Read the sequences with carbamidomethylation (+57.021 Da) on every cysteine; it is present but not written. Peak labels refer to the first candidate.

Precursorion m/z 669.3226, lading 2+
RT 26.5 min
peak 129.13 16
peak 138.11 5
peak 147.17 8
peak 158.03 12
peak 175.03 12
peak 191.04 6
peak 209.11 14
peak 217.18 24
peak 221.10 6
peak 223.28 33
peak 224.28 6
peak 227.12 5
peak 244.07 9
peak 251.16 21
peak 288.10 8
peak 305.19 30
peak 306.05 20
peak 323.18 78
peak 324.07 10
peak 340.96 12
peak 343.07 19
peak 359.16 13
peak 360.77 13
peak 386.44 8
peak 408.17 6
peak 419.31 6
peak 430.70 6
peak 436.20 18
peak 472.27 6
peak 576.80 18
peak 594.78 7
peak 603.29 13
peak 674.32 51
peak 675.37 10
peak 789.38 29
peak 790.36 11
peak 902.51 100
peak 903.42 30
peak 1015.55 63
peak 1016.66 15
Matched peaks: 158.03 a2 or y1-NH3 | 175.03 y1 | 305.19 b3-H2O | 323.18 b3 | 386.44 y8-H2O^2 or y4 | 408.17 a4 | 419.31 b4-NH3 | 436.20 b4 | 576.80 y11^2 | 603.29 y6 | 674.32 y7 | 675.37 y7 iso1 | 789.38 y8 | 790.36 y8 iso1 | 902.51 y9 | 903.42 y9 iso1 | 1015.55 y10 | 1016.66 y10 iso1
Best candidate: NAHILDAGCGPGR
P(correct): 0.99
Other contenders: none close
Error: +0.0 ppm
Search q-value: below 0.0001
Protein: SAM-dependent methyltransferase (MSMEG_3430, A0QXU6)
Residues: 49-61
Organism: Mycolicibacterium smegmatis
Stretches of unproven order: N1-A2, G8-G12

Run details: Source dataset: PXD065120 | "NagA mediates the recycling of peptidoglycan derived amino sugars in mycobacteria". Sample origin: Mycolicibacterium smegmatis. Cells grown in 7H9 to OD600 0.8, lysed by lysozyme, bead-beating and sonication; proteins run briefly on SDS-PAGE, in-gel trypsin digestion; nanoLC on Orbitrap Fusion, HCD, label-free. Sample details: material: whole cells; medium: Middlebrook 7H9; time: mid-exponential phase (OD600 0.8); genotype: wild type. Proteolysis was carried out with trypsin. Tandem mass spectra were obtained on Orbitrap Fusion. Fragments were measured at unit resolution, so match them within 0.5 m/z.